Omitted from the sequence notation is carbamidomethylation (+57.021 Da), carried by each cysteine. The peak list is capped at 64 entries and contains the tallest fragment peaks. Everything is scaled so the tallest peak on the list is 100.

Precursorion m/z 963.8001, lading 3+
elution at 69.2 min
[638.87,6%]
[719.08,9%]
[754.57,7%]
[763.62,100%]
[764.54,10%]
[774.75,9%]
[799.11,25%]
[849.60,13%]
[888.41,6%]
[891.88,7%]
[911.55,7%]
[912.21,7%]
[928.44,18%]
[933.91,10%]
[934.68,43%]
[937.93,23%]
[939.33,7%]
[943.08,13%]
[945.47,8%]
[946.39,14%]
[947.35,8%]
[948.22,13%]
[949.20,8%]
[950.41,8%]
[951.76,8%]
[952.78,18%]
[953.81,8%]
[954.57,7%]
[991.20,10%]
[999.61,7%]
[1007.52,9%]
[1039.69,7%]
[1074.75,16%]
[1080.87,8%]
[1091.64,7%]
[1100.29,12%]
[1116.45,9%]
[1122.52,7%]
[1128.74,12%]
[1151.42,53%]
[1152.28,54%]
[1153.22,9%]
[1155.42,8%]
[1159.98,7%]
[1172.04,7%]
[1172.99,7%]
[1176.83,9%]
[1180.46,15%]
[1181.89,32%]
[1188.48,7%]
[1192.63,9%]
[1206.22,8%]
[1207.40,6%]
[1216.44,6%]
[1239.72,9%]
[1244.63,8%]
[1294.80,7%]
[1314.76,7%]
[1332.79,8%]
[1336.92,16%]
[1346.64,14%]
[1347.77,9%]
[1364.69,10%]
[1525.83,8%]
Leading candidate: ENNAVYAFLGLTAPPGSKEAEAQANQQA
Estimated confidence: strong, 90%
Mods: none | Formula: C125H193N35O44 | Monoisotopic mass: 2888.3941 Da | Backbone bonds with an ion: 11 of 27 | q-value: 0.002 | Organism: Mus musculus | Neutral mass: 2888.378 Da
Marked peaks:
m/z 763.62: y(15)++
m/z 934.68: y(19)++
m/z 1181.89: y(23)++
m/z 799.11: y(16)++
m/z 1336.92: b(26)++
m/z 1180.46: b(23)++
m/z 1346.64: b(13)-H2O
m/z 849.60: y(17)++
m/z 1100.29: y(22)++
m/z 1364.69: b(13)
m/z 991.20: y(20)++
m/z 1116.45: b(22)++
m/z 1347.77: b(13)-H2O iso1
m/z 1192.63: b(11)
m/z 1080.87: b(21)++
m/z 1525.83: y(15)

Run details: Sample origin: Mus musculus. Experimental condition: strain: BALB/c; material: cochlea. Peptides were generated by digestion with trypsin. Mass spectrometer: LTQ Orbitrap Velos. Fragmentation method: CID. Fragment tolerance: 0.5 m/z.